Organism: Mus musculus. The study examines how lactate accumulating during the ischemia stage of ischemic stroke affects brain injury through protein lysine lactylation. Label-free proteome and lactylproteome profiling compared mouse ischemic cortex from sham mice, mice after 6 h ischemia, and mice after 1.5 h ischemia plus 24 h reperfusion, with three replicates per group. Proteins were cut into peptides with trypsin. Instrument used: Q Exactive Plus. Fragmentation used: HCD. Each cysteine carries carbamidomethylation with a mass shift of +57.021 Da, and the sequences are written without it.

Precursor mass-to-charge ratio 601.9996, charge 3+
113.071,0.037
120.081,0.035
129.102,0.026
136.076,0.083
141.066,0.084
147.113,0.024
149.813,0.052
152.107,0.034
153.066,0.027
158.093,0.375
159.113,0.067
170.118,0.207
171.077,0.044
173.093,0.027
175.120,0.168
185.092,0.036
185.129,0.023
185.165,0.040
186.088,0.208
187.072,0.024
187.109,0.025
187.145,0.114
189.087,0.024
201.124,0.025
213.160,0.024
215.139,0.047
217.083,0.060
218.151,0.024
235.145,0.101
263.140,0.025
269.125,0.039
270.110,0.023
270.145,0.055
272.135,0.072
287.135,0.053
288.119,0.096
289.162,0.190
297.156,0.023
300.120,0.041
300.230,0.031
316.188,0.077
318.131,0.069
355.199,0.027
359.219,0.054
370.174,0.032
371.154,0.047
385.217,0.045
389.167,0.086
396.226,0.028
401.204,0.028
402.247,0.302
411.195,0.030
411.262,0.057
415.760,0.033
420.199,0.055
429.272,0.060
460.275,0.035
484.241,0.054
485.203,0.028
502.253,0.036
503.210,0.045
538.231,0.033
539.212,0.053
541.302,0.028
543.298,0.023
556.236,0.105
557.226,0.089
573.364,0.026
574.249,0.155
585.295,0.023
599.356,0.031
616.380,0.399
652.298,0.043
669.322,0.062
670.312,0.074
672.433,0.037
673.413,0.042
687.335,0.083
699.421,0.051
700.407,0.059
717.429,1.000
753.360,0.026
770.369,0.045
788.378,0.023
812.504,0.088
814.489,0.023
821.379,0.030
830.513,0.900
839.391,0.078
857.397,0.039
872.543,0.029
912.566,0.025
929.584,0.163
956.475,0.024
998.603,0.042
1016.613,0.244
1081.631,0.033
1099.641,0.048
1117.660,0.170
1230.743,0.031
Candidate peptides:
  NATTDALTSVLTK[hydroxyisobutyryl]INR (0.90)
Mods: hydroxyisobutyrylation on K13
Bonds covered: 13 of 15
Protein: Ankyrin-3 (Ank3, G5E8K5)
Protein positions: 1536-1551
Organism: Mus musculus
Residues the ladder does not order: N1-A2, T4-D5
Explained peaks:
| m/z | ion |
|---|---|
| 158.093 | a2 |
| 159.113 | int SV-CO |
| 171.077 | int TS-H2O |
| 173.093 | int AT |
| 175.120 | y1 |
| 185.129 | int AL |
| 185.165 | int VL-CO |
| 186.088 | b2 |
| 187.072 | int DA |
| 187.109 | int SV |
| 187.145 | int LT-CO |
| 189.087 | int TS |
| 213.160 | int VL |
| 215.139 | int LT |
| 217.083 | int TD |
| 269.125 | b3-H2O |
| 270.110 | b3-NH3 |
| 272.135 | y2-NH3 |
| 287.135 | b3 |
| 288.119 | int TDA |
| 289.162 | y2 |
| 300.120 | int TTD-H2O |
| 316.188 | int TK[hydroxyisobutyryl] |
| 318.131 | int TTD |
| 359.219 | y5++ |
| 370.174 | b4-H2O |
| 371.154 | b4-NH3 |
| 385.217 | y3-NH3 |
| 389.167 | int ATTD |
| 401.204 | int TDAL |
| 402.247 | y3 |
| 411.262 | int LTK[hydroxyisobutyryl]-H2O |
| 415.760 | y6++ |
| 429.272 | int LTK[hydroxyisobutyryl] |
| 485.203 | b5-H2O |
| 503.210 | b5 |
| 556.236 | b6-H2O |
| 557.226 | b6-NH3 |
| 574.249 | b6 |
| 599.356 | y4-NH3 |
| 616.380 | y4 |
| 669.322 | b7-H2O |
| 670.312 | b7-NH3 |
| 687.335 | b7 |
| 699.421 | y5-H2O |
| 700.407 | y5-NH3 |
| 717.429 | y5 |
| 770.369 | b8-H2O |
| 788.378 | b8 |
| 812.504 | y6-H2O |
| 830.513 | y6 |
| 857.397 | b9-H2O |
| 912.566 | y7-NH3 |
| 929.584 | y7 |
| 956.475 | b10-H2O |
| 998.603 | y8-H2O |
| 1016.613 | y8 |
| 1099.641 | y9-H2O |
| 1117.660 | y9 |
| 1230.743 | y10 |